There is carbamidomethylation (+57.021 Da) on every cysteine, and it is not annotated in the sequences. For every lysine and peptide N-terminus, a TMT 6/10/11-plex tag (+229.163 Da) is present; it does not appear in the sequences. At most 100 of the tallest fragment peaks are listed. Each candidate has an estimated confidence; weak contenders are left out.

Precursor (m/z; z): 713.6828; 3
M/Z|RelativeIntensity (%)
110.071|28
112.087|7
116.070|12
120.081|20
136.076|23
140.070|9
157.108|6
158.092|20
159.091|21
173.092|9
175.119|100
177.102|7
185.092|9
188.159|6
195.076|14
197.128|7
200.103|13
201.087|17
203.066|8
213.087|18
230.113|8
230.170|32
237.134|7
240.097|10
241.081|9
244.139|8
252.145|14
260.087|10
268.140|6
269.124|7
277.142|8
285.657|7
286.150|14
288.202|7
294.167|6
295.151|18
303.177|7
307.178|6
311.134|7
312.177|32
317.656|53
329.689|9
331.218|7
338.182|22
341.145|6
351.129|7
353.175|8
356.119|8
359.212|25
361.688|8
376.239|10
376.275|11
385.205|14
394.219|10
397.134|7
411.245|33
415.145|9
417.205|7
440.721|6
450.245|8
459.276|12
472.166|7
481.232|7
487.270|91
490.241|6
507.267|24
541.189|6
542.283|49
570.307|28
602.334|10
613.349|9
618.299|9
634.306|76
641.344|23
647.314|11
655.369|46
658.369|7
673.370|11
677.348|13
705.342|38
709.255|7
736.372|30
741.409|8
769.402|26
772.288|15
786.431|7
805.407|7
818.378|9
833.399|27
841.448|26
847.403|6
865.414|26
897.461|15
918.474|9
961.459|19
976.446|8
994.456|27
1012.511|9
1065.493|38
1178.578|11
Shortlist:
- EQM[Oxidation]AQQLAEETQGFQR (prob. 99%)
Modifications: oxidation on M3
Monoisotopic mass: 2138.0265 Da
Error: +0.0 ppm
Share of listed intensity explained: 49%
Source protein: Plectin (PLEC, Q15149)
Ions assigned:
mz,ion
175.119,y1
303.177,y2
450.245,y3
507.267,y4
736.372,y6
865.414,y7
994.456,y8
1065.493,y9
1178.578,y10
359.212,b1
487.270,b2
634.306,b3
705.342,b4
833.399,b5
961.459,b6
157.108,y1-18
158.092,y1-17
286.150,y2-17
490.241,y4-17
618.299,y5-17
847.403,y7-18
976.446,y8-18
818.378,y14-17^2
570.307,b3-64
641.344,b4-64
769.402,b5-64
897.461,b6-64
331.218,a1
459.276,a2
677.348,a4
805.407,a5
112.087,Imm-R-17
120.081,Imm-F
230.170,whole tag

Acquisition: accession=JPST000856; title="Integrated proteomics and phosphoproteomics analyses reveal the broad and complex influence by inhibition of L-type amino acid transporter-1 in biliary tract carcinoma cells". This one is from Homo sapiens. Conditions of this sample: strain: KKU-213; material: biliary tract cancer cells; extract: whole proteome. The proteins had been digested by trypsin. Note that the instrument was Q Exactive.